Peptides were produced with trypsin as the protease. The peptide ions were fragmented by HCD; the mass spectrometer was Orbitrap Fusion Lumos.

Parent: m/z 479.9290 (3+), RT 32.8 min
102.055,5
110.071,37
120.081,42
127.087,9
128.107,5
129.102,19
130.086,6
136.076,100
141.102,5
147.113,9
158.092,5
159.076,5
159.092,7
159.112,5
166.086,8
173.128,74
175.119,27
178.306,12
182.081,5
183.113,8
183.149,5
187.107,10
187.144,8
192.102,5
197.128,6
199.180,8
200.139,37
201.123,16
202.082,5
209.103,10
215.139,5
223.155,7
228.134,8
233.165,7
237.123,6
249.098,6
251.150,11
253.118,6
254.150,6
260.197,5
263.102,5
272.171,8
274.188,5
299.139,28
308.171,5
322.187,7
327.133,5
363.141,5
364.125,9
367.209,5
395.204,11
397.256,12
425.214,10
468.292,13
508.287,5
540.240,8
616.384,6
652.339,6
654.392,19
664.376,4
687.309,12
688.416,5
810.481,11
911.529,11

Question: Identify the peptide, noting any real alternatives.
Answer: SLYYTGVSVAHIK (prob. 99%)

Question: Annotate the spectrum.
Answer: 110.071: immonium H, 129.102: y1-H2O+, 130.086: y1-NH3+, 136.076: immonium Y, 147.113: y1+, 159.076: int. TG, 159.112: int. VS-CO, 173.128: a2+, 183.113: b2-H2O+, 187.107: int. VS, 201.123: b2+, 209.103: int. AH, 223.155: int. HI-CO, 251.150: int. HI, 260.197: y2+, 299.139: int. YY-CO, 308.171: int. VAH, 322.187: int. AHI, 327.133: int. YY, 395.204: int. SVAH, 397.256: y3+, 468.292: y4+, 654.392: y6+, 810.481: y8+, 911.529: y9+

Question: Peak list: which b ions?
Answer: b2.

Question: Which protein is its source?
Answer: protein-glutamine gamma-glutamyltransferase (O3P69_015979, A0AAW0T978), residues 578 to 590.

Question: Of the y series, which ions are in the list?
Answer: y1, y2, y3, y4, y6, y8 and y9.